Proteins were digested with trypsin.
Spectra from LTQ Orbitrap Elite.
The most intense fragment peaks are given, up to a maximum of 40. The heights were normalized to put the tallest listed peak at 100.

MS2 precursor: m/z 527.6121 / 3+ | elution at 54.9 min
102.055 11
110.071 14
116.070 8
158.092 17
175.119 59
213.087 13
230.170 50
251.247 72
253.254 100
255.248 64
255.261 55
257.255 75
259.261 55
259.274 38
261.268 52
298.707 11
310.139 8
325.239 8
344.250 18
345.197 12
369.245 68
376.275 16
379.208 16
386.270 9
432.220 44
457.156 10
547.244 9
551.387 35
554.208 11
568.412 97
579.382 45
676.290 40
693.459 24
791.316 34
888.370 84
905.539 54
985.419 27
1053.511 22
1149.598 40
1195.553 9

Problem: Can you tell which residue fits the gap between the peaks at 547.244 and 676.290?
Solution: That is a gap of 129.046, so it matches glutamate (E) (residue mass 129.043).

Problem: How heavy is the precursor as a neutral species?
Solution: 1579.814 Da = 3 × (m/z − 1.00728).

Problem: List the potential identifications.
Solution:
* (+229.16)-RPLPPDEDQER - high, 99%

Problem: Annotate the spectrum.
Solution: a(3) 568.412; y(7) 888.370; y(1) 175.119; b(6) 905.539; cleaved tag 230.170; b(3)-NH3 579.382; y(3) 432.220; y(5) 676.290; b(8) 1149.598; y(6) 791.316; y(8) 985.419; b(4) 693.459; y(1)-NH3 158.092; internal-PD 213.087; internal-PPDED 554.208; b(3)²⁺ 298.707; immonium E 102.055; internal-PDED 457.156; b(1) 386.270; y(10) 1195.553; y(4) 547.244; internal-PPD 310.139

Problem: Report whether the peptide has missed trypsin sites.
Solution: No, none.

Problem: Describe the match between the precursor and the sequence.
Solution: The error is -0.8 ppm relative to the theoretical m/z of 527.6125.

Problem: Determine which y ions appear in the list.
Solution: y1, y3, y4, y5, y6, y7, y8 and y10.